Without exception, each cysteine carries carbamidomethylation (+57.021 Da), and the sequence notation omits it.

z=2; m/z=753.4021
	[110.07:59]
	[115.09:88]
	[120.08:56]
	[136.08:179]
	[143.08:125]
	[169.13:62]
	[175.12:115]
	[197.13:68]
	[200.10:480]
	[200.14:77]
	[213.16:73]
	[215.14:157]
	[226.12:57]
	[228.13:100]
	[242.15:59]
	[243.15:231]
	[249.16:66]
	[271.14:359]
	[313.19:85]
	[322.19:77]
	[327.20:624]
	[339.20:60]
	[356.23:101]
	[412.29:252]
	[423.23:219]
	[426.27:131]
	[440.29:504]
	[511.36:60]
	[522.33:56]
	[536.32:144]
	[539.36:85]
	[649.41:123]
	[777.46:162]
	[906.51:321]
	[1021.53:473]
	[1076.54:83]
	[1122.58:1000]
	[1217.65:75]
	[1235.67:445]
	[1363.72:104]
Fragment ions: 1122.58 y9+, 200.10 b3+, 1021.53 y8+, 1235.67 y10+, 271.14 b4+, 906.51 y7+, 243.15 a4+, 423.23 y3+, 777.46 y6+, 215.14 int(LT), 536.32 y4+, 143.08 b2+, 649.41 y5+, 175.12 y1+, 1363.72 y12+, 115.09 a2+, 313.19 int(AGAL), 322.19 y2+, 1217.65 y10-H2O+, 197.13 int(LT-H2O), 242.15 int(QL), 120.08 F immonium
Sequences that fit: {"AAGALTDEQLLTFR": 0.99}
Formula: C66H108N18O22 | Calculated monoisotopic mass: 1504.7886 Da | Bonds covered: 12 of 13 | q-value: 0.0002 | From protein: Transketolase 2 (tktB, A0ABY3YVY9) | Position in protein: 90-103 | Protein's organism: Streptomyces rimosus | Measured neutral mass: 1504.790 Da | Order taken from the database: none

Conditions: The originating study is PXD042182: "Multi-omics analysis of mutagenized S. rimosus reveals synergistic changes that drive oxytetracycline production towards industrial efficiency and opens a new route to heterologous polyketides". The sample is from Streptomyces rimosus subsp. rimosus. Sample conditions: material: cells. Digested with trypsin. MS/MS acquired on Q Exactive HF. Peaks come from MaxQuant's processed lists, in which most multiply charged fragments are given as 1+.